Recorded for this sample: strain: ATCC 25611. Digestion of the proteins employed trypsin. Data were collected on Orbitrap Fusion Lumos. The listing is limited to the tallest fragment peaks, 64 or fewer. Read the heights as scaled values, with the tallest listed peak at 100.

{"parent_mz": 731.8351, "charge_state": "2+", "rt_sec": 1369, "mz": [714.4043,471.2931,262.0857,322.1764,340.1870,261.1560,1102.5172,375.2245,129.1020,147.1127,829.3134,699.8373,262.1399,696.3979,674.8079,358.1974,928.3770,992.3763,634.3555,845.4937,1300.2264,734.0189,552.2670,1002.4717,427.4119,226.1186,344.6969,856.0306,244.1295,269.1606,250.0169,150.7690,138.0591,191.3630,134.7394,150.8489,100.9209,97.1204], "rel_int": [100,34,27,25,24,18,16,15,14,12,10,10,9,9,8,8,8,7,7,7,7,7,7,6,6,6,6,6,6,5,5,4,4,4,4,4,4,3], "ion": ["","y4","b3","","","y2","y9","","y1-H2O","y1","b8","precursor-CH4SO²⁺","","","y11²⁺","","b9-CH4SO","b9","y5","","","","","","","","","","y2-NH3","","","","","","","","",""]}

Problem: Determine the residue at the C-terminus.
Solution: Lysine (K)

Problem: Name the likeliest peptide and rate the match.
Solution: GGM[+15.9949]VTDDHYPLNK, probability 99%

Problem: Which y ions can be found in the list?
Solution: y1, y2, y4, y5, y9 and y11.

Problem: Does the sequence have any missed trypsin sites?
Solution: It has none.

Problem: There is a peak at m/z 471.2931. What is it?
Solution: m/z 471.2931 is due to y4, that is, the last 4 residues (PLNK), charge 1+.